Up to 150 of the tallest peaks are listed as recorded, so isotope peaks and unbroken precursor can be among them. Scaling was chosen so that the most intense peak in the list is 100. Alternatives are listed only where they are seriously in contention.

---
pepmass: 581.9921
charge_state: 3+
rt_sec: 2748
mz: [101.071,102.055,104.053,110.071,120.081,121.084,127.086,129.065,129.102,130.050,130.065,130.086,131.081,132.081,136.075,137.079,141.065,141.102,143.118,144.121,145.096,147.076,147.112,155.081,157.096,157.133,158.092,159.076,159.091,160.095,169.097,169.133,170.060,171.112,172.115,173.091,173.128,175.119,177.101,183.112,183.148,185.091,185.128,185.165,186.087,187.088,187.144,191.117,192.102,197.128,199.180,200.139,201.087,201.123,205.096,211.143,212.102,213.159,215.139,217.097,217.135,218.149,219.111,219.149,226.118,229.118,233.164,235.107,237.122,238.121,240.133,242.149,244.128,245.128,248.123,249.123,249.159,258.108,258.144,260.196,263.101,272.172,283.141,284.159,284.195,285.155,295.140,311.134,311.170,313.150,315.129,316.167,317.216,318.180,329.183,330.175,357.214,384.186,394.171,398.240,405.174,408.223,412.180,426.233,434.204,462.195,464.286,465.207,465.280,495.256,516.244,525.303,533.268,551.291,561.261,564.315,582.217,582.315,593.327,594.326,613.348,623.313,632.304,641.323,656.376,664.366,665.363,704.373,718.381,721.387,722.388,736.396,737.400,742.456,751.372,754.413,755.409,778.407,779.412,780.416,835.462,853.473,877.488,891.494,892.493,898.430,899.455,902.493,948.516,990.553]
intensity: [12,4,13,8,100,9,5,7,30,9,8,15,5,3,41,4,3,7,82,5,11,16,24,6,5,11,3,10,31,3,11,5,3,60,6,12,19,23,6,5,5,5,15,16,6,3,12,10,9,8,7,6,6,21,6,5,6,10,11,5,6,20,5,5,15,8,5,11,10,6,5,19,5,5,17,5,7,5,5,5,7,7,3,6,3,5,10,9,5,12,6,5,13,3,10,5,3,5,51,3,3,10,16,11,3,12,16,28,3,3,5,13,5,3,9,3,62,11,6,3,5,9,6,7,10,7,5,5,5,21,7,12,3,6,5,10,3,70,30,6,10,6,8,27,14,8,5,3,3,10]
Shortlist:
#1 GLASPAGSLVIGGAEFVAK 99%
Elemental formula: C79H130N20O24 | Calculated mass: 1742.9567 Da | Precursor error: -1.3 ppm | Matched intensity: 55% | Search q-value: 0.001 | Source protein: Aromatic amino acid beta-eliminating lyase/threonine aldolase domain-containing protein (PCOR1329_LOCUS15948, A0ABN9QZG2) | Measured neutral mass: 1742.954 Da
Annotated peaks:
y1 147.112
y2 218.149
y3 317.216
y4 464.286
y5 593.327
y6 664.366
y7 721.387
y8 778.407
y9 891.494
y10 990.553
b2 171.112
b3 242.149
b4 329.183
b5 426.233
b8 641.323
b9 754.413
b10 853.473
y1-H2O 129.102
y1-NH3 130.086
y2-H2O 200.139
y2-NH3 201.123
b4-H2O 311.170
b5-H2O 408.223
b8-H2O 623.313
b9-H2O 736.396
b10-H2O 835.462
a2 143.118
a5 398.240
internal AG-CO 101.071
internal AG 129.065
internal AS-CO 131.081
internal AS-H2O 141.065
internal PA-CO 141.102
internal SP-CO 157.096
internal LA-CO 157.133
internal AS 159.076
internal PA 169.097
internal AE-CO 173.091
internal SP 185.091
internal LA 185.128
internal LV-CO 185.165
internal GGA 186.087
internal AE 201.087
internal LV 213.159
internal PAG 226.118
internal GSL-H2O 240.133
internal GAE 258.108
internal GSL 258.144
internal SPAG 313.150
internal GGAE 315.129
internal FVA 318.180
internal GSLV 357.214
internal GAEF 405.174
internal PAGSLV 525.303
immonium E 102.055
immonium F 120.081
immonium F isotope 121.084
a2 isotope 144.121
b2 isotope 172.115
y5 isotope 594.326
y7 isotope 722.388
b9-H2O isotope 737.400
y8 isotope 779.412
y8 2nd isotope 780.416
y9 isotope 892.493

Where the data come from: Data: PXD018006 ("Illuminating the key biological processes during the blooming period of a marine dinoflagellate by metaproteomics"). The material is from Prorocentrum donghaiense. Sample conditions: material: cells (field phytoplankton); setting: coastal sea, dinoflagellate bloom area; extract: tryptic peptides, high-pH reversed-phase fraction. The proteins were cleaved with trypsin. Mass spectrometer Q Exactive HF, fragmentation HCD.